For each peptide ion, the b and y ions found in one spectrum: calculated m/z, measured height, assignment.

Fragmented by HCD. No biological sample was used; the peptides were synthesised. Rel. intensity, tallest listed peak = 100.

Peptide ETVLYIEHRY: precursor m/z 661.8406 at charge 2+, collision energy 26
[182.081, 4] (y1) | [231.098, 15] (b2) |
[330.166, 36] (b3) | [338.182, 11] (y2) |
[440.719, 12] (y6++) | [443.250, 14] (b4) |
[475.241, 24] (y3) | [497.261, 21] (y7++) |
[546.795, 25] (y8++) | [571.304, 9] (b9++) |
[597.319, 8] (y9++) | [604.284, 39] (y4) |
[606.313, 7] (b5) | [717.368, 57] (y5) |
[719.397, 2] (b6) | [880.431, 100] (y6) |
[985.499, 4] (b8) | [993.515, 61] (y7) |
[1092.584, 15] (y8)

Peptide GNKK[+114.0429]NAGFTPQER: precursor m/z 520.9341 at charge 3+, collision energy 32
[172.072, 4] (b2) | [175.119, 8] (y1) |
[265.140, 29] (y4++) | [300.167, 2] (b3) |
[304.162, 3] (y2) | [315.664, 7] (y5++) |
[328.677, 1] (b5++) | [364.196, 2] (b6++) |
[392.707, 1] (b7++) | [432.220, 9] (y3) |
[466.241, 4] (b8++) | [516.765, 3] (b9++) |
[529.273, 100] (y4) | [542.305, 3] (b4) |
[630.321, 28] (y5) | [631.318, 7] (y10++) |
[656.347, 4] (b5) | [695.365, 4] (y11++) |
[727.385, 5] (b6) | [777.389, 12] (y6) |
[784.406, 5] (b7) | [834.410, 17] (y7) |
[905.448, 4] (y8) | [931.474, 3] (b8) |
[1019.490, 1] (y9) | [1032.522, 2] (b9)

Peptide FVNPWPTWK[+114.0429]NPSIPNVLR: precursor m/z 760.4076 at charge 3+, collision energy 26
[175.119, 5] (y1) | [247.144, 42] (b2) |
[288.203, 3] (y2) | [299.687, 8] (y5++) |
[356.229, 3] (y6++) | [361.187, 49] (b3) |
[448.272, 25] (y8++) | [458.240, 6] (b4) |
[505.293, 5] (y9++) | [598.367, 97] (y5) |
[626.362, 4] (y10++) | [644.319, 13] (b5) |
[692.844, 2] (b10++) | [711.451, 11] (y6) |
[719.402, 8] (y11++) | [741.372, 14] (b6) |
[798.483, 10] (y7) | [818.452, 100] (y13++) |
[842.420, 4] (b7) | [895.536, 61] (y8) |
[911.492, 22] (y14++) | [960.018, 90] (y15++) |
[1009.579, 23] (y9) | [1017.039, 39] (y16++) |
[1028.499, 3] (b8) | [1251.717, 5] (y10) |
[1270.637, 2] (b9) | [1384.680, 3] (b10) |
[1635.897, 5] (y13)

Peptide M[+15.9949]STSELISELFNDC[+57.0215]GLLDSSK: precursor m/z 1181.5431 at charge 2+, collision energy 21
[235.075, 11] (b2) | [321.177, 26] (y3) |
[436.204, 50] (y4) | [549.288, 30] (y5) |
[552.197, 20] (b5) | [665.281, 42] (b6) |
[719.393, 26] (y7) | [778.365, 66] (b7) |
[865.397, 13] (b8) | [879.424, 23] (y8) |
[994.451, 66] (y9) | [1107.524, 56] (b10) |
[1108.494, 100] (y10) | [1254.592, 32] (b11) |
[1255.562, 93] (y11) | [1368.646, 55] (y12) |
[1483.662, 12] (b13) | [1497.689, 19] (y13) |
[1584.721, 98] (y14) | [1697.805, 27] (y15) |
[1810.889, 16] (y16) | [1926.882, 14] (b17)